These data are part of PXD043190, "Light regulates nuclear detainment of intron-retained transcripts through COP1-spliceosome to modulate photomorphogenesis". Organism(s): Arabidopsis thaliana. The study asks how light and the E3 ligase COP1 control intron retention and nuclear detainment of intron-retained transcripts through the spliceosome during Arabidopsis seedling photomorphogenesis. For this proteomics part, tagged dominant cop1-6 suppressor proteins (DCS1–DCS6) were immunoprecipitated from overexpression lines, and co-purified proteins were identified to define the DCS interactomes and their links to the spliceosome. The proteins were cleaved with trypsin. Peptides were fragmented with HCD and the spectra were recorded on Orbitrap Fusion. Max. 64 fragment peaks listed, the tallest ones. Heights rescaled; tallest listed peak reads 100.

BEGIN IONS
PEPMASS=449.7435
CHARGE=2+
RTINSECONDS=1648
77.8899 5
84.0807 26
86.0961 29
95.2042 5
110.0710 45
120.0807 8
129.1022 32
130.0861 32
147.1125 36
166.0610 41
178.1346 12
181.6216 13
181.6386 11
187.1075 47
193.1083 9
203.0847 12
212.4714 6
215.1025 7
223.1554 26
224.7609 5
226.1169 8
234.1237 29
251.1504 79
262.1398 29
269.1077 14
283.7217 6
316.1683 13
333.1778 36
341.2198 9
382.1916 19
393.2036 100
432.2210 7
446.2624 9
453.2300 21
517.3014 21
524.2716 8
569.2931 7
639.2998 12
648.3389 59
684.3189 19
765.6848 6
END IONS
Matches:
1. LHMAIADK: confident
Modifications: none
Formula: C39H67N11O11S
Monoisotopic mass: 897.4742 Da
Explained intensity: 70%
Backbone bonds with an ion: 7 of 7
Neutral mass: 897.472 Da
Order not fixed by the main ion series: none
Marked peaks:
84.0807  imm K-NH3
86.0961  imm L/I
110.0710  imm H
129.1022  y_1-H2O
130.0861  y_1-NH3
147.1125  y_1
203.0847  int(MA)
223.1554  a_2
251.1504  b_2
262.1398  y_2
269.1077  int(HM)
316.1683  int(MAI)
333.1778  y_3
382.1916  b_3
393.2036  y_7 2+
446.2624  y_4
453.2300  b_4
517.3014  y_5
648.3389  y_6